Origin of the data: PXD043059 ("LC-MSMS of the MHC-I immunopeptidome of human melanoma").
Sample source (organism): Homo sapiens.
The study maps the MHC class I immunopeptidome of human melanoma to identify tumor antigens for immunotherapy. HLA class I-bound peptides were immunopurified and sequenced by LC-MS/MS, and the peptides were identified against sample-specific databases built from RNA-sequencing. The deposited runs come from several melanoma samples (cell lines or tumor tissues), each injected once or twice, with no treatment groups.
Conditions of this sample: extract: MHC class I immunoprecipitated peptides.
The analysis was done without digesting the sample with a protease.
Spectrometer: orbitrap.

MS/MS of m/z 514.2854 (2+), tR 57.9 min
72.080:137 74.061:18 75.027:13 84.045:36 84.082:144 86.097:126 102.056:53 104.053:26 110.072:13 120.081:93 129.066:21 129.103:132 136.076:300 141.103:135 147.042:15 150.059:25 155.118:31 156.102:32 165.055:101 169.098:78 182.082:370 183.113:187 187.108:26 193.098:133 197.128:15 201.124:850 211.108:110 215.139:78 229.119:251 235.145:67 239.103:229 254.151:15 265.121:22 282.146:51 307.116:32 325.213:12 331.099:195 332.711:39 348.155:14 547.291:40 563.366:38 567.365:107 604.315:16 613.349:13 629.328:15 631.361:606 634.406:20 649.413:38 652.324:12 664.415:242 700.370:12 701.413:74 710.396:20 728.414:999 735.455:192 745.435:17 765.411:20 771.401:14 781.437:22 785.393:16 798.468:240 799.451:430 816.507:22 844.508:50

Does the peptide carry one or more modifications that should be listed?
Yes (oxidation on M9).

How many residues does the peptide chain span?
9 amino acid residues.

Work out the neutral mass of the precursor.
1026.556 Da [(m/z − 1.00728) × 2].

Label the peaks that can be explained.
immonium V at 72.080; immonium E-H2O at 84.045; immonium L/I at 86.097; a1 at 102.056; immonium M at 104.053; internal AP-CO at 141.103; internal AP at 169.098; a2 at 201.124; b2-H2O at 211.108; b2 at 229.119; y2 at 265.121; b3-H2O at 282.146; internal PPRLV at 563.366; y5-CH4SO at 567.365; y5 at 631.361; y6-CH4SO at 664.415; y6 at 728.414; y7-CH4SO at 735.455; b7-H2O at 745.435; y7 at 799.451; b8-H2O at 844.508

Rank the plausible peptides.
1. EVAPPRLVM[Oxidation] - 98%